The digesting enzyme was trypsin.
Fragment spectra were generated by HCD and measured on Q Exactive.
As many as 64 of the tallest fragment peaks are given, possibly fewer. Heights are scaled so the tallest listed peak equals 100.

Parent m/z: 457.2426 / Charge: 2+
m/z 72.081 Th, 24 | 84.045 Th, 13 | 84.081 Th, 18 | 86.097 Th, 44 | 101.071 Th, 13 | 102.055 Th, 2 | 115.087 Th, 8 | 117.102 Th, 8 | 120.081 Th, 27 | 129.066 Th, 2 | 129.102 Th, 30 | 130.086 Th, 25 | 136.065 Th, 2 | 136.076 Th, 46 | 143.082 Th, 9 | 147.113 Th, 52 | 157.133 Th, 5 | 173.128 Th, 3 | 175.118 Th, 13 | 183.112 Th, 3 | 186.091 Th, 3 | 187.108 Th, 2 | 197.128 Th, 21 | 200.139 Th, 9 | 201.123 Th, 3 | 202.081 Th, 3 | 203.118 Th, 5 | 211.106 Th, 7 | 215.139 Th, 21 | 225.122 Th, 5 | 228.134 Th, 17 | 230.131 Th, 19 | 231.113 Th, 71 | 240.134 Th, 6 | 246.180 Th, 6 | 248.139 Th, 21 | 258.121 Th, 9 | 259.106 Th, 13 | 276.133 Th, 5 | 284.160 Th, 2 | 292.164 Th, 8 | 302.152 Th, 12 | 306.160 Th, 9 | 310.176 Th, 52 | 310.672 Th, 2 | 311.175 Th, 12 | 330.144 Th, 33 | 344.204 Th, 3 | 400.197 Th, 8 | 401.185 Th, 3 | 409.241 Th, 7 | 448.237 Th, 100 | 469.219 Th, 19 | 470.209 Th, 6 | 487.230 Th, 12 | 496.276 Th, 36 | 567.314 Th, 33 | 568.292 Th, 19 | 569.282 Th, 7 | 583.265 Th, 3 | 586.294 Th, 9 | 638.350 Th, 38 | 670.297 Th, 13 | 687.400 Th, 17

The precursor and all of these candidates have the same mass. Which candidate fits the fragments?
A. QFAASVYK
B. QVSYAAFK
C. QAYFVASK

The answer is A.

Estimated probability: 0.99
Peak identities:
  72.081 immonium V
  84.045 immonium Q-NH3
  84.081 immonium K-NH3
  101.071 a_1
  115.087 AA-CO internal
  120.081 immonium F
  129.102 y_1-H2O
  130.086 y_1-NH3
  136.076 immonium Y
  143.082 AA internal
  147.113 y_1
  187.108 SV internal
  248.139 a_2
  258.121 b_2-H2O
  259.106 b_2-NH3
  276.133 b_2
  284.160 y_5^2
  292.164 y_2-H2O
  310.176 y_2
  310.672 y_6-H2O^2
  330.144 b_3-NH3
  400.197 b_4-H2O
  401.185 b_4-NH3
  409.241 y_3
  448.237 prec-H2O^2
  487.230 b_5-H2O
  496.276 y_4
  567.314 y_5
  586.294 b_6-H2O
  638.350 y_6